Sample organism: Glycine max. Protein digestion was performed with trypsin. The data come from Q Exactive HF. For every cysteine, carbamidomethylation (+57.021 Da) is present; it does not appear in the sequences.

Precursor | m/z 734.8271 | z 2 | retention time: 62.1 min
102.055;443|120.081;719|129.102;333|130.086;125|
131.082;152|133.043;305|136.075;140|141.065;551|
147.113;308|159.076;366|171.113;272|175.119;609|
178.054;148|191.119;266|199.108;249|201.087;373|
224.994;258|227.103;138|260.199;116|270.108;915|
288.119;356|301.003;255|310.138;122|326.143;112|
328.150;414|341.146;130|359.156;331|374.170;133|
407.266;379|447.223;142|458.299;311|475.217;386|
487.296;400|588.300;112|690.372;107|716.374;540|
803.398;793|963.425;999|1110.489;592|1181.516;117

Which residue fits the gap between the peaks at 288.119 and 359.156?
The interval measures 71.037 and matches alanine (A), residue mass 71.037.

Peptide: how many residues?
A total of 14 residues.

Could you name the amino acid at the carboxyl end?
Arginine, i.e. R.

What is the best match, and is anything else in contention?
1. GTEAFCSGGDQALR (confidence 99%)

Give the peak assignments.
102.06 is imm E | 120.08 is imm F | 131.08 is a2 | 133.04 is imm C(cam) | 141.07 is b2-H2O | 159.08 is b2 | 175.12 is y1 | 201.09 is int EA | 270.11 is b3-H2O | 288.12 is b3 | 341.15 is b4-H2O | 359.16 is b4 | 487.30 is y4 | 716.37 is y7 | 803.40 is y8 | 963.43 is y9 | 1110.49 is y10 | 1181.52 is y11

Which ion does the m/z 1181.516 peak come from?
m/z: 1181.516 | Ion: y11 | Description: the last 11 residues (AFCSGGDQALR), charge 1+

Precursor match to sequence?
We calculate m/z 734.8279, so the error is -1.1 ppm.